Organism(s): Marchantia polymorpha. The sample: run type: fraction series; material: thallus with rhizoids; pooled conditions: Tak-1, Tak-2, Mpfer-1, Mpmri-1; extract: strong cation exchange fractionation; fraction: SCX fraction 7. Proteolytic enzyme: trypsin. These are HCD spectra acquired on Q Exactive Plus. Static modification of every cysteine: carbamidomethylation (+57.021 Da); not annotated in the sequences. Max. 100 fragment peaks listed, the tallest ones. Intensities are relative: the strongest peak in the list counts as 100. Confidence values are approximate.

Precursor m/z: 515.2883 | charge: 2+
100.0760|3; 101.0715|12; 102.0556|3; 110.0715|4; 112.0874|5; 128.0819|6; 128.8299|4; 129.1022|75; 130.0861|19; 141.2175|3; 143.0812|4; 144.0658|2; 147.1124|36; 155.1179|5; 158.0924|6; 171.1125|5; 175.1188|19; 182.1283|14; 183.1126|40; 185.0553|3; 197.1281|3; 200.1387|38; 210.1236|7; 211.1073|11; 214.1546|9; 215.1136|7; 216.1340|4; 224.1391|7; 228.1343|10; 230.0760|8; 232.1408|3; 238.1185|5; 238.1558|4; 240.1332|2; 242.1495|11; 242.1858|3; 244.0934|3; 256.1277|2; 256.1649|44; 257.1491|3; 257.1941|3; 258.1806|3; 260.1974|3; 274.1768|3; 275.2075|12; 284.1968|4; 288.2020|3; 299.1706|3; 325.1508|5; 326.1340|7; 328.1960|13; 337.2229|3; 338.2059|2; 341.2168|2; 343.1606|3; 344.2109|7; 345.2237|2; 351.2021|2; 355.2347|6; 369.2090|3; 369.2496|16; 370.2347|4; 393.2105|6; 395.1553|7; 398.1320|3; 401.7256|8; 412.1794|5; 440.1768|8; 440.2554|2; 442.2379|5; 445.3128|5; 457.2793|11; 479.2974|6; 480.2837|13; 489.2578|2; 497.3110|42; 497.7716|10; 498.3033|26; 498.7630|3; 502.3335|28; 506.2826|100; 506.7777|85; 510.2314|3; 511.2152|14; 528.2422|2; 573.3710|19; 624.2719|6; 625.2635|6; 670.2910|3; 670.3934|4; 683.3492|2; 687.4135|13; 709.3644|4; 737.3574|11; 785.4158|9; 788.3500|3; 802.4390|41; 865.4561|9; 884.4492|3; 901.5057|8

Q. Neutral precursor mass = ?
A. It is 1028.562 Da, since (m/z − 1.00728) × 2 gives that value.

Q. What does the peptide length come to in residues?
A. Residue count: 10.

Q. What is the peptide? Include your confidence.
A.
  QVDNAGGLKK	99%

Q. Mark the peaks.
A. a(1) at 101.0715; y(1)-H2O at 129.1022; y(1)-NH3 at 130.0861; y(1) at 147.1124; int(GL) at 171.1125; a(2) at 200.1387; b(2)-H2O at 210.1236; b(2)-NH3 at 211.1073; b(2) at 228.1343; int(DN) at 230.0760; int(LK) at 242.1858; y(2)-NH3 at 258.1806; y(2) at 275.2075; int(AGGL) at 299.1706; b(3)-H2O at 325.1508; b(3)-NH3 at 326.1340; b(3) at 343.1606; y(7) 2+ at 344.2109; y(8)-NH3 2+ at 393.2105; y(8) 2+ at 401.7256; b(4)-NH3 at 440.1768; b(9) 2+ at 442.2379; y(4) at 445.3128; y(5) at 502.3335; precursor-H2O 2+ at 506.2826; precursor-NH3 2+ at 506.7777; b(5)-H2O at 510.2314; b(5)-NH3 at 511.2152; b(5) at 528.2422; y(6) at 573.3710; b(7)-H2O at 624.2719; y(7)-NH3 at 670.3934; y(7) at 687.4135; b(8)-H2O at 737.3574; y(8)-NH3 at 785.4158; y(8) at 802.4390; b(9)-H2O at 865.4561; y(9) at 901.5057